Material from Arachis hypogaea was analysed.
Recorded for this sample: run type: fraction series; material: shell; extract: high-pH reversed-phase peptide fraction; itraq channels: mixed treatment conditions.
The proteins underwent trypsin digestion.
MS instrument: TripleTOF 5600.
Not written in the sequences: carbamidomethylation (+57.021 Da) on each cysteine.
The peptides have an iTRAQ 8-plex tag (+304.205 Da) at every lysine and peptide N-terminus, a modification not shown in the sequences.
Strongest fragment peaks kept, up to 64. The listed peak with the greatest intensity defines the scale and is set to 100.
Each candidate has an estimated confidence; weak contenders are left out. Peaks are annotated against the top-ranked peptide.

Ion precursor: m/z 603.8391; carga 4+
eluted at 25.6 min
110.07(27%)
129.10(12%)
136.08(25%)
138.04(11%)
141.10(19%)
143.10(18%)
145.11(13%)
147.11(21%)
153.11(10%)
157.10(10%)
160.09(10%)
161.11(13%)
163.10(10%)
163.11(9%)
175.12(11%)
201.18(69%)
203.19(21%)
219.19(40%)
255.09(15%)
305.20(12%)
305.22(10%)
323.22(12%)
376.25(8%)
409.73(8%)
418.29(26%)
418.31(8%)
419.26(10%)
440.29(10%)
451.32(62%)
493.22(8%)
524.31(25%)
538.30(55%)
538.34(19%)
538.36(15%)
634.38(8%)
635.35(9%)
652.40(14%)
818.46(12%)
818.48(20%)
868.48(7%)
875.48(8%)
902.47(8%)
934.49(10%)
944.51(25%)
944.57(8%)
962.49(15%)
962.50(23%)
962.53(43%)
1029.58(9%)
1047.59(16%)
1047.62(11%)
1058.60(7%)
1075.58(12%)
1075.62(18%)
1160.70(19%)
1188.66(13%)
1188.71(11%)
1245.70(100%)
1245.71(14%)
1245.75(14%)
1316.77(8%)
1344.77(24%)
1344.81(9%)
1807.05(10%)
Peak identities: {"451.32": "y1", "538.30": "b7++", "962.53": "b6", "418.29": "b1", "944.51": "b6-H2O", "1344.77": "b10", "1160.70": "a8", "1075.62": "b7", "538.36": "y2", "652.40": "y3", "1245.71": "b9", "818.46": "b4", "1188.71": "b8", "635.35": "y3-NH3", "634.38": "y3-H2O", "1316.77": "a10", "875.48": "b5", "868.48": "y5", "1058.60": "b7-NH3"}
Best hit: LRQ[Deamidated]DGSLIGVLSTDNSK
Assignment confidence: toss-up
Next best: LR[Deamidated]QDGSLIGVLSTDNSK (toss-up)
Precursor neutral mass: 2411.327 Da